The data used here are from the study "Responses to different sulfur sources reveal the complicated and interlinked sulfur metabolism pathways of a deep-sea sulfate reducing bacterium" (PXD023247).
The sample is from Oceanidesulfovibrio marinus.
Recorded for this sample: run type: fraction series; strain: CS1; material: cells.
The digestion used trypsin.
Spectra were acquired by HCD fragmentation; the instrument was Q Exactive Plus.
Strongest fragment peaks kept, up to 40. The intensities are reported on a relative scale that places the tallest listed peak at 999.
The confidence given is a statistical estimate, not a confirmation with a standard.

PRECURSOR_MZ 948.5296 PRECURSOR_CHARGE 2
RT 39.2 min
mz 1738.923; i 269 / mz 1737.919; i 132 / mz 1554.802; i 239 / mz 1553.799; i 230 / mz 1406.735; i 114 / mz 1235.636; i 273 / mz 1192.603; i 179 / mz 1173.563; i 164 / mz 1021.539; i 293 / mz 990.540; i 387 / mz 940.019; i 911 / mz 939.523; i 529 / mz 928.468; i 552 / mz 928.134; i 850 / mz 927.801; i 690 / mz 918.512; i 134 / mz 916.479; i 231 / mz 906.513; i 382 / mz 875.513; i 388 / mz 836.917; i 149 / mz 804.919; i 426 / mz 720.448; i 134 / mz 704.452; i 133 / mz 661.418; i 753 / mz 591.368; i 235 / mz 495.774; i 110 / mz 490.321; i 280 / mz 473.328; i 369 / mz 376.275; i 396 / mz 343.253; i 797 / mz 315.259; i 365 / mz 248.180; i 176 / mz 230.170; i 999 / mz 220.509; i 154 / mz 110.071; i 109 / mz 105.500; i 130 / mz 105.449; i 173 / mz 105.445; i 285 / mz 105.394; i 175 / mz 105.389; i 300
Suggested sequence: [TMT6plex]-IFTLSDDVDREK[TMT6plex]
Confidence in the match: confident, 99%
Also possible: none
Modifications: a TMT 6/10/11-plex tag on the N-terminus and a TMT 6/10/11-plex tag on K12 | Share of listed intensity explained: 59% | Cleavages seen: 8 of 11 | Precursor neutral mass: 1895.045 Da | Order not fixed by the main ion series: S5-D6, V8-D9, R10-E11
Peak annotations: 230.170 cleaved tag; 315.259 a1+; 343.253 b1+; 376.275 y1+; 490.321 b2+; 495.774 y6++; 591.368 b3+; 661.418 y3+; 704.452 b4+; 875.513 y5+; 906.513 b6+; 939.523 prec-H2O++; 940.019 prec-NH3++; 990.540 y6+; 1021.539 b7+; 1192.603 y8+; 1235.636 b9+; 1406.735 y10+; 1553.799 y11+; 1554.802 y11+ iso1